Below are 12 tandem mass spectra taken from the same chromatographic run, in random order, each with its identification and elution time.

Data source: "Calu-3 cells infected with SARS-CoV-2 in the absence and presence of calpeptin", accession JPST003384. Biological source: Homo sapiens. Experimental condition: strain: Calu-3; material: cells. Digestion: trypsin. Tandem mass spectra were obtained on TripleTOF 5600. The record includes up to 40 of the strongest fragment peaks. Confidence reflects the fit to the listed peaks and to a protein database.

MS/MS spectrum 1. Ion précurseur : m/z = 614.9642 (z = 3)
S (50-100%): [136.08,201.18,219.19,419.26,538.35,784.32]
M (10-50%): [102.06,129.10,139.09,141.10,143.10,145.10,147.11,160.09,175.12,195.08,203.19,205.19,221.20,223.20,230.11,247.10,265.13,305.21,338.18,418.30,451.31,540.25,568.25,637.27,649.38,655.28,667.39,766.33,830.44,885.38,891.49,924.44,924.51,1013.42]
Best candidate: (+304.21)-NC(+45.99)SETQYESK(+304.21), firm
Interpreted peaks:
ion	m/z
Imm-Y	136.08
internal TQ	230.11
cleaved tag	305.21
b1	419.26
y1	451.31
y2	538.35
a2	540.25
b2	568.25
b3-H2O	637.27
y3-H2O	649.38
b3	655.28
y3	667.39
b4-H2O	766.33
b4	784.32
y4	830.44
b5	885.38
b6	1013.42
Retention time: 31.0 min

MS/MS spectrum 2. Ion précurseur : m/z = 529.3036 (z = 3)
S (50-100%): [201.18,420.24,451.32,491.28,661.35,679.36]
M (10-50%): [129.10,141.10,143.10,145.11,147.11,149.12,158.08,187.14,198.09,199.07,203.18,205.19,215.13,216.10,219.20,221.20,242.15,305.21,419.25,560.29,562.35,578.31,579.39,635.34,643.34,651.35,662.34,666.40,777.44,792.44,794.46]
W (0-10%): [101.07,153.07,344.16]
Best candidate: (+304.21)-DASTLQSQK(+304.21), firm
Interpreted peaks:
ion	m/z
cleaved tag	305.21
b1	420.24
y1	451.32
b2	491.28
b3-H2O	560.29
y2-NH3	562.35
b3	578.31
b4-H2O	661.35
y3	666.40
b4	679.36
y4-NH3	777.44
b5	792.44
y4	794.46
Retention time: 27.6 min

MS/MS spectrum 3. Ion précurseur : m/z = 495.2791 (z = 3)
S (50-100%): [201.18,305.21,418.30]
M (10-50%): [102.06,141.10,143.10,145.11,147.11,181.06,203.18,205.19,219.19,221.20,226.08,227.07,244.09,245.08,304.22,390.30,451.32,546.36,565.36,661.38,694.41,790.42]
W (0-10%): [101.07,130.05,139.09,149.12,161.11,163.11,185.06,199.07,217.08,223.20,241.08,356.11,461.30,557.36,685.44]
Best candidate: (+304.21)-IQDEENK(+304.21), firm
Interpreted peaks:
ion	m/z
Imm-Q	101.07
Imm-E	102.06
cleaved tag	305.21
a1	390.30
b1	418.30
y1	451.32
b2	546.36
y2	565.36
b3	661.38
y3	694.41
b4	790.42
Retention time: 27.5 min

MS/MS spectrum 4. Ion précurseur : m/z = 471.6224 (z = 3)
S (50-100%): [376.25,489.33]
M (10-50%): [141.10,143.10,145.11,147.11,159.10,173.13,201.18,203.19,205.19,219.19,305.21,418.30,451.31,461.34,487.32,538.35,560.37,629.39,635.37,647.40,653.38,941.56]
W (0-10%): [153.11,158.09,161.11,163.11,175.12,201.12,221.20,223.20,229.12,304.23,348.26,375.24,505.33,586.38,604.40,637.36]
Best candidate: (+304.21)-ALASIDSK(+304.21), firm
Interpreted peaks:
ion	m/z
internal SI-CO	173.13
internal SI	201.12
internal ID	229.12
cleaved tag	305.21
a1	348.26
b1	376.25
y1	451.31
a2	461.34
b2	489.33
y2	538.35
b3	560.37
b4-H2O	629.39
y3-H2O	635.37
b4	647.40
y3	653.38
Retention time: 36.7 min

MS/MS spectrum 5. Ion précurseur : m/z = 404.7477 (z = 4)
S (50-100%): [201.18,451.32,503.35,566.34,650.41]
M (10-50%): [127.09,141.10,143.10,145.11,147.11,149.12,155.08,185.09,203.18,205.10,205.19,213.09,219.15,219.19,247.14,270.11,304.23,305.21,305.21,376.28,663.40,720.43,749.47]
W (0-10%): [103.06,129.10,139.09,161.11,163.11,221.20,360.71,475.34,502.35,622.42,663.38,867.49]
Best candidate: (+304.21)-VVFVFGPDK(+304.21), firm
Interpreted peaks:
ion	m/z
internal PD-CO	185.09
internal FG	205.10
internal PD	213.09
internal VF-CO	219.15
internal VF	247.14
cleaved tag	305.21
y4^2	360.71
a1	376.28
y1	451.32
b2	503.35
y2	566.34
a3	622.42
b3	650.41
y3	663.40
y4	720.43
y5	867.49
Retention time: 50.5 min

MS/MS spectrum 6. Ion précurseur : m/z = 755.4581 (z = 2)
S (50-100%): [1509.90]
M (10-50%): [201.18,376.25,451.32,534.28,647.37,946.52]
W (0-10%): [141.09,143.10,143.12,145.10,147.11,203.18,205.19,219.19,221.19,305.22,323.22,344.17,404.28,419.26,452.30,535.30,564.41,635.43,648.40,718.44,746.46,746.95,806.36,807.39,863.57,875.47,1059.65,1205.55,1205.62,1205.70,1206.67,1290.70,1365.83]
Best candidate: (+304.21)-NDLVEALK(+304.21), firm
Interpreted peaks:
ion	m/z
b1	419.26
y1	451.32
b2	534.28
y2	564.41
b3	647.37
precursor-H2O^2	746.46
precursor-NH3^2	746.95
y5	863.57
b5	875.47
b6	946.52
precursor	1509.90
Retention time: 43.1 min

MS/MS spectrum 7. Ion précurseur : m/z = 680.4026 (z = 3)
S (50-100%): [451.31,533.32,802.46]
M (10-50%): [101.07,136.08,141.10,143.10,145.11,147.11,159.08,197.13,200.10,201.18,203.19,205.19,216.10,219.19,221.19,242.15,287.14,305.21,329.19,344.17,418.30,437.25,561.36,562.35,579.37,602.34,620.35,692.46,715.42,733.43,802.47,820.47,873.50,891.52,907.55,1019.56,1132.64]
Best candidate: (+304.21)-IDSLSAQLSQLQK(+304.21), firm
Interpreted peaks:
ion	m/z
Imm-Q	101.07
internal SAQ	287.14
cleaved tag	305.21
b1	418.30
y1	451.31
b2	533.32
y2-H2O	561.36
y2-NH3	562.35
y2	579.37
b3-H2O	602.34
b3	620.35
y3	692.46
b4-H2O	715.42
b4	733.43
b5-H2O	802.46
b5	820.47
b6-H2O	873.50
b6	891.52
y5	907.55
b7	1019.56
b8	1132.64
Retention time: 52.1 min

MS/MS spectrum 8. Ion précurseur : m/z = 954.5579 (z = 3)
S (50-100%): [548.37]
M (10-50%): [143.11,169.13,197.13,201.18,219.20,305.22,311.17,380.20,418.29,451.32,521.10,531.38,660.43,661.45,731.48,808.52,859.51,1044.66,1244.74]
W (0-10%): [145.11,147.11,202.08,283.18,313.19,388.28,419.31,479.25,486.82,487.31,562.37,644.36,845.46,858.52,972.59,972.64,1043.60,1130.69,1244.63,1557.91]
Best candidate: (+304.21)-LLEAQIASGGVVDPVNSVFLPK(+304.21), firm
Interpreted peaks:
ion	m/z
internal PVN	311.17
b1	418.29
y1	451.32
b2	531.38
y2	548.37
b3	660.43
y3	661.45
y4	808.52
b5	859.51
b6	972.59
b8	1130.69
b13	1557.91
Retention time: 60.6 min

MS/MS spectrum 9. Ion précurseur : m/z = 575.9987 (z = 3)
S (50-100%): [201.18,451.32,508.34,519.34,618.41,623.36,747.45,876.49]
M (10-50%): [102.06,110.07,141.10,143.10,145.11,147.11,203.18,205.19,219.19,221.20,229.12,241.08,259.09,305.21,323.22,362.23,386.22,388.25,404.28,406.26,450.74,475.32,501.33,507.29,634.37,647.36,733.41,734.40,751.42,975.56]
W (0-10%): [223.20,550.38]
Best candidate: (+304.21)-TIVEEVQDGK(+304.21), firm
Interpreted peaks:
ion	m/z
Imm-E	102.06
cleaved tag	305.21
b1	406.26
y1	451.32
b2-H2O	501.33
y2	508.34
b2	519.34
b3	618.41
y3	623.36
y4-H2O	733.41
y4-NH3	734.40
b4	747.45
y4	751.42
b5	876.49
b6	975.56
Retention time: 38.9 min

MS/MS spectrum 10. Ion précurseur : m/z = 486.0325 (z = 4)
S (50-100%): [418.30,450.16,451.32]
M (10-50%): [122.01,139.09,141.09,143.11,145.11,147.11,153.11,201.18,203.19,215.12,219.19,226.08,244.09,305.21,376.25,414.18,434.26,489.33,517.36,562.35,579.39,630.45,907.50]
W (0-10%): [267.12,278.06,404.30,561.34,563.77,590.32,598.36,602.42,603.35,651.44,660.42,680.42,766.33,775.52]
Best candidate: (+304.21)-LVLC(+45.99)QVNEIQK(+304.21), firm
Interpreted peaks:
ion	m/z
b1	418.30
y1	451.32
b2	517.36
y2-NH3	562.35
b3	630.45
b5	907.50
Retention time: 52.8 min

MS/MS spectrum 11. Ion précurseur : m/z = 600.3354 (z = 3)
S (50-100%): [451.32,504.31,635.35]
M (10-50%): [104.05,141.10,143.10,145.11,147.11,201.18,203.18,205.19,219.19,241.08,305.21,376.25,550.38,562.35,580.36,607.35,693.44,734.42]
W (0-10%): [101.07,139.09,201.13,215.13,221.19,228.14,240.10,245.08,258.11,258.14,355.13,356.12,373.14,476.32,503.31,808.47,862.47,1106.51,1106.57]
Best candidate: (+304.21)-AQMVQEDLEK(+304.21), firm
Interpreted peaks:
ion	m/z
Imm-Q	101.07
Imm-M	104.05
internal VQ	228.14
cleaved tag	305.21
b1	376.25
y1	451.32
a2	476.32
b2	504.31
y2-H2O	562.35
y2	580.36
a3	607.35
b3	635.35
y3	693.44
b4	734.42
y4	808.47
b5	862.47
Retention time: 41.5 min

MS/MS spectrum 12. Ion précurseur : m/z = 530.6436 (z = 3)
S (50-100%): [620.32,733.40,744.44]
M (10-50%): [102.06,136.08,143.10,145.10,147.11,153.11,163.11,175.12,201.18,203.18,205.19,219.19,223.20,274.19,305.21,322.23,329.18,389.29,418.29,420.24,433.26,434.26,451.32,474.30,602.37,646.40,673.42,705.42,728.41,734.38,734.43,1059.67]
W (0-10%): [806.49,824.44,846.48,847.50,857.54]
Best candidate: (+304.21)-EADLLAAQSLVR, firm
Interpreted peaks:
ion	m/z
Imm-E	102.06
y1	175.12
cleaved tag	305.21
internal QSL	329.18
b1	434.26
y4	474.30
y5	602.37
b3	620.32
b4	733.40
y7	744.44
Retention time: 49.1 min